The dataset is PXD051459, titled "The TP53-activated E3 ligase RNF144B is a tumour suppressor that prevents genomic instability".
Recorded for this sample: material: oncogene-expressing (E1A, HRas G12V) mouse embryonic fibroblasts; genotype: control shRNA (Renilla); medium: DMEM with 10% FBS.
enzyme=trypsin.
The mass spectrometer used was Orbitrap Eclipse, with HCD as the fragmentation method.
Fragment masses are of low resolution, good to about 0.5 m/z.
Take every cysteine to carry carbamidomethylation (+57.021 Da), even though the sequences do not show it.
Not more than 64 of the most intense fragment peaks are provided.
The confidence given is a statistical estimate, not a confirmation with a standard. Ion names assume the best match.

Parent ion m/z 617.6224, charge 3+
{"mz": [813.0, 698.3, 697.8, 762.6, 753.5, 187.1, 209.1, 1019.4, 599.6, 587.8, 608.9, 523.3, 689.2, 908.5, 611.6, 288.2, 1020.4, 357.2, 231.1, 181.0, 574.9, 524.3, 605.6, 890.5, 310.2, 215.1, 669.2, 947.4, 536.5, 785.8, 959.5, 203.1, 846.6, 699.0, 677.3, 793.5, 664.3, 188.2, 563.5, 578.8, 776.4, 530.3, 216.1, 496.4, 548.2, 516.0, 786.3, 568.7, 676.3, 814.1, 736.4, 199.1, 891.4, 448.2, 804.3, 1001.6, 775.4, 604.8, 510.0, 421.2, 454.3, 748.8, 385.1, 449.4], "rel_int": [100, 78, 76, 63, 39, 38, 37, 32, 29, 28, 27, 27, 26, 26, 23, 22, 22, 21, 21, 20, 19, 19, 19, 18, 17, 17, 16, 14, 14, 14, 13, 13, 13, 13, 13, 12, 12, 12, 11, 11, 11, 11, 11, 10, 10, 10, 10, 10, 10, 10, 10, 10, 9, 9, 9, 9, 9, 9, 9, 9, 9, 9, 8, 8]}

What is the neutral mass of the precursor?
The calculation (m/z − 1.00728) × 3 returns 1849.845 Da.

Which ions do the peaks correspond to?
199.1 = a2+; 209.1 = b2-H2O+ or y3++; 310.2 = b3-H2O+; 523.3 = y8++; 563.5 = y4+; 587.8 = y9++; 664.3 = y5+; 677.3 = b6+; 698.3 = y11++; 753.5 = y12-H2O++; 762.6 = y12++; 776.4 = y6-NH3+; 793.5 = y6+; 813.0 = y13++; 908.5 = y7+

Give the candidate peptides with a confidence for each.
EPTEGYEHDETFLRK, 99%

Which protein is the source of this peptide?
Multifunctional methyltransferase subunit TRM112-like protein (Trmt112, Q9DCG9), residues 69 to 83.

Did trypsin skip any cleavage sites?
1 missed, following R14.

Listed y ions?
y4, y5, y6, y7, y8, y9, y11, y12 and y13.

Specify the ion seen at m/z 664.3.
Assignment for m/z 664.3: y5+, i.e. the last 5 residues (TFLRK), charge 1+.